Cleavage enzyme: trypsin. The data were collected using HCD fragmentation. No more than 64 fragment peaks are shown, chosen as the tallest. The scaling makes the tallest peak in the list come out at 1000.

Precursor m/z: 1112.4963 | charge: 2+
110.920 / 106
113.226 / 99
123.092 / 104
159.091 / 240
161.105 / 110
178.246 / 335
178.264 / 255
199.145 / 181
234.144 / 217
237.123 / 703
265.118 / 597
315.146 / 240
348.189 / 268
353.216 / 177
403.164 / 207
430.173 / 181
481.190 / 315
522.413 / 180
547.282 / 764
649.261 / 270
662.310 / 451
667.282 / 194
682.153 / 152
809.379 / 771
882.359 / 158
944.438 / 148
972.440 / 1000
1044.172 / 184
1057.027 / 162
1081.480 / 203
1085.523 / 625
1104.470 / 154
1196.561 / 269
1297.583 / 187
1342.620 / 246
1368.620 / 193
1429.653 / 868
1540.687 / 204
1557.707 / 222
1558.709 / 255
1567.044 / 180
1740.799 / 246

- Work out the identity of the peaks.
  972.44 → y8
1429.65 → y12
809.38 → y7
547.28 → y5
237.12 → a2
1085.52 → y9
265.12 → b2
662.31 → y6
481.19 → b4
649.26 → b5-H2O
1196.56 → y10-NH3
348.19 → y3
1558.71 → y13+i
1342.62 → y11
159.09 → imm W
315.15 → int. WQ
1557.71 → y13
234.14 → y2
1540.69 → y13-NH3
430.17 → int. DWQ
882.36 → b7

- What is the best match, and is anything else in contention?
  TYTDWQSEQLYFDAQNSK
How sure: confident, 99%

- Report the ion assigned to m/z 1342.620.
  The peak at m/z 1342.620 is the ion y11, which here means the last 11 residues (EQLYFDAQNSK), charge 1+.

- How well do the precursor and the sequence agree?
  By calculation the m/z is 1112.4951, which means an error of +1.1 ppm.

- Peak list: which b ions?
  b2, b4 and b7.